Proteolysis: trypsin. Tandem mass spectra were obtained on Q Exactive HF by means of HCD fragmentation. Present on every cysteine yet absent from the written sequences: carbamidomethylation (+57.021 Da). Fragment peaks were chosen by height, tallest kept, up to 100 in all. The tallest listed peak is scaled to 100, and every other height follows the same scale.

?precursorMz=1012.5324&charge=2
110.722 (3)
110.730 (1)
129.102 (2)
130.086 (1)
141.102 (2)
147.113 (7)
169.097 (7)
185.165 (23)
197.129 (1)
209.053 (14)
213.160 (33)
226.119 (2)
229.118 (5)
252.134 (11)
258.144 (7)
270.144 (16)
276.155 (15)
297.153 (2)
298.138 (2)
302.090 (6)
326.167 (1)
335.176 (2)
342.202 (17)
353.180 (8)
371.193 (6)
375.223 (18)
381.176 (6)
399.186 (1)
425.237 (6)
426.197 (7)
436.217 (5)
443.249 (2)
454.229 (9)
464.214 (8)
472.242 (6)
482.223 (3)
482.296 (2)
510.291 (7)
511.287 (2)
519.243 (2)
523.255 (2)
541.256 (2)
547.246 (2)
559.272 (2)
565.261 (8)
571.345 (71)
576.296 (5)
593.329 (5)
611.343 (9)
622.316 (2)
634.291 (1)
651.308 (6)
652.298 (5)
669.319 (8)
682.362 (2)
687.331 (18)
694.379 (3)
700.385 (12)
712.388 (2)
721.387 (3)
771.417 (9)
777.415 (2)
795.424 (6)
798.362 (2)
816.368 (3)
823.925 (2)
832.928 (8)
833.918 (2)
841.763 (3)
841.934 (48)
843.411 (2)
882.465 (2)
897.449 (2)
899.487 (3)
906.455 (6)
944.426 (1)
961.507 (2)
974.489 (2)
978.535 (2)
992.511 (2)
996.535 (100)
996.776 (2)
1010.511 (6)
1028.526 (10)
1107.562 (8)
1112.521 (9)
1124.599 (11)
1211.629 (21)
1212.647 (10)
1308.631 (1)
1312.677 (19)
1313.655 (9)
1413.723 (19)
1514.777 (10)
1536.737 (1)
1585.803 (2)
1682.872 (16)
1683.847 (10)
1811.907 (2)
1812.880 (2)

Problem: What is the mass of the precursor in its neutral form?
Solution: 2023.050 Da = 2 × (m/z − 1.00728).

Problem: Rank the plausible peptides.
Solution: {"IVEPATTTSQPQAEPVVEK": 0.99}

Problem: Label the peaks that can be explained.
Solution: 129.102 is y1-18, 130.086 is y1-17, 141.102 is internal PA-28, 147.113 is y1, 169.097 is internal PA, 185.165 is a2, 197.129 is internal PV, 213.160 is b2, 226.119 is internal QP, 229.118 is internal VE, 252.134 is internal PAT-18, 258.144 is y2-18, 270.144 is internal PAT, 276.155 is y2, 297.153 is internal PQA, 298.138 is internal EPA, 342.202 is b3, 371.193 is internal PATT, 375.223 is y3, 399.186 is internal EPAT, 425.237 is internal EPVV, 426.197 is internal PQAE, 472.242 is internal PATTT, 482.296 is a5, 510.291 is b5, 523.255 is internal PQAEP, 559.272 is internal PATTTS, 571.345 is y5, 593.329 is b6-18, 611.343 is b6, 622.316 is internal PQAEPV, 694.379 is b7-18, 700.385 is y6, 712.388 is b7, 771.417 is y7, 795.424 is b8-18, 832.928 is y16-18^2+, 841.934 is y16^2+, 882.465 is b9-18, 897.449 is y17-18^2+, 899.487 is y8, 906.455 is y17^2+, 978.535 is y9-18, 996.535 is y9, 1010.511 is b10-18, 1028.526 is b10, 1107.562 is b11-18, 1124.599 is y10, 1211.629 is y11, 1312.677 is y12, 1413.723 is y13, 1514.777 is y14, 1585.803 is y15, 1682.872 is y16, 1811.907 is y17

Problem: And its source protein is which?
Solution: Flagellar motor switch protein FliY (fliY, A0A0A7RFL9, Liquorilactobacillus hordei), residues 247 to 265 (other genes whose proteins hold it: 1).

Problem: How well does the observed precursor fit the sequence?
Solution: Theoretical m/z 1012.5310; mass error +1.4 ppm.

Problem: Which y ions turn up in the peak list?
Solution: y1, y2, y3, y5, y6, y7, y8, y9, y10, y11, y12, y13, y14, y15, y16 and y17.